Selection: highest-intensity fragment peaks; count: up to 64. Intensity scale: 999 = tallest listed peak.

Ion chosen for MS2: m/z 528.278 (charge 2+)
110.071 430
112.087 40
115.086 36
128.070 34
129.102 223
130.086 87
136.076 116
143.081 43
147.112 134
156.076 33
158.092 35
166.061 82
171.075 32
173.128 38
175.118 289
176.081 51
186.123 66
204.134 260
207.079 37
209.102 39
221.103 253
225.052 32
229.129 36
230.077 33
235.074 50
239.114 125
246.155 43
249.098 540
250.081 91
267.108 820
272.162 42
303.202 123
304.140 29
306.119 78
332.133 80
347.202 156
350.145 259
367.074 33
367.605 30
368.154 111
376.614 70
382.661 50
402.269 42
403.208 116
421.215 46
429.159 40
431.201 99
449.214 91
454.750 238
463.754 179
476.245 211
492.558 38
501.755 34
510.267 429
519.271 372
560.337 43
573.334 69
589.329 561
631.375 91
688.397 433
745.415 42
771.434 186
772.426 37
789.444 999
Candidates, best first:
- EHTVLETAR (confident, 99%)
Cleavages seen: 8 of 8; Protein: Aldehyde dehydrogenase domain-containing protein (AXG93_3217s1330, A0A176VWI3); Location: 129-137; Organism: Marchantia polymorpha; Measured neutral mass: 1054.541 Da; Stretches of unproven order: none
Fragment ions:
175.118  y1
246.155  y2
347.202  y3
476.245  y4
589.329  y5
688.397  y6
789.444  y7
463.754  y8++
267.108  b2
368.154  b3
158.092  y1-NH3
229.129  y2-NH3
771.434  y7-H2O
454.750  y8-H2O++
249.098  b2-H2O
350.145  b3-H2O
449.214  b4-H2O
239.114  a2
519.271  prec-H2O++
110.071  imm H
112.087  imm R-NH3

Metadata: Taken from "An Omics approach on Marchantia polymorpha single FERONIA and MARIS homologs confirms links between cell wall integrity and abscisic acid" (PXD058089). The sample is from Marchantia polymorpha. The proteins were cleaved with trypsin. Instrument = Q Exactive Plus; fragmentation = HCD.